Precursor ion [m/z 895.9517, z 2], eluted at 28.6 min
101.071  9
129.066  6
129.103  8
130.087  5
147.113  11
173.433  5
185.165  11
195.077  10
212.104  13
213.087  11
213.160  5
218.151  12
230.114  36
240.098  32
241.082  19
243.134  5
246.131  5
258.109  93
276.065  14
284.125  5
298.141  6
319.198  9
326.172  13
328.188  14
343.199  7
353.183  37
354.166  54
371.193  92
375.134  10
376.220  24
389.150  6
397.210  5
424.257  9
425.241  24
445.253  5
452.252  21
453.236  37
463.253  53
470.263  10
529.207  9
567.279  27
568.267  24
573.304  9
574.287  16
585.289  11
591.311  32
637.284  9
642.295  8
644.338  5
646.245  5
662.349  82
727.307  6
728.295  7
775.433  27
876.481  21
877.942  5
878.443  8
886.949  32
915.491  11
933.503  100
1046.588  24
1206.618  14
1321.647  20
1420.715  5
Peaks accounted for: 147.11 is y1; 218.15 is y2; 319.20 is y3; 376.22 is y4; 463.25 is y5; 591.31 is y6; 662.35 is y7; 775.43 is y8; 876.48 is y9; 933.50 is y10; 1046.59 is y11; 1206.62 is y12; 1321.65 is y13; 1420.72 is y14; 258.11 is b2; 371.19 is b3; 470.26 is b4; 585.29 is b5; 129.10 is y1-H2O; 130.09 is y1-NH3; 573.30 is y6-H2O; 574.29 is y6-NH3; 644.34 is y7-H2O; 915.49 is y10-H2O; 240.10 is b2-H2O; 241.08 is b2-NH3; 353.18 is b3-H2O; 354.17 is b3-NH3; 452.25 is b4-H2O; 453.24 is b4-NH3; 567.28 is b5-H2O; 568.27 is b5-NH3; 727.31 is b6-H2O; 728.30 is b6-NH3; 101.07 is a1; 230.11 is a2; 343.20 is a3; 886.95 is precursor-H2O++; 185.17 is int LV-CO; 213.16 is int LV; 243.13 is int EL; 276.07 is int DC(+57.02); 328.19 is int LVD; 375.13 is int VDC(+57.02); 389.15 is int DC(+57.02)L
Top candidate: QELVDC(+57.02)LGTIAQSGTAK (prob. 99%)
PTMs: carbamidomethylation on C6; Elemental formula: C74H127N21O28S; Calculated mass: 1789.8880 Da; Cleavages seen: 15 of 16; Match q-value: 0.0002; Precursor neutral mass: 1789.889 Da; Residues whose order the peaks leave open: Q1-E2

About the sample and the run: Source organism: Arabidopsis thaliana. Sample conditions: strain: T87 cell line; material: cultured cells; genotype: stably expressing 3xFLAG-10xHis-NRPE1 and GFP; extract: anti-FLAG affinity purified Pol V complex; medium: JPL3 medium. Digested with trypsin. Fragmentation: HCD; instrument: Q Exactive.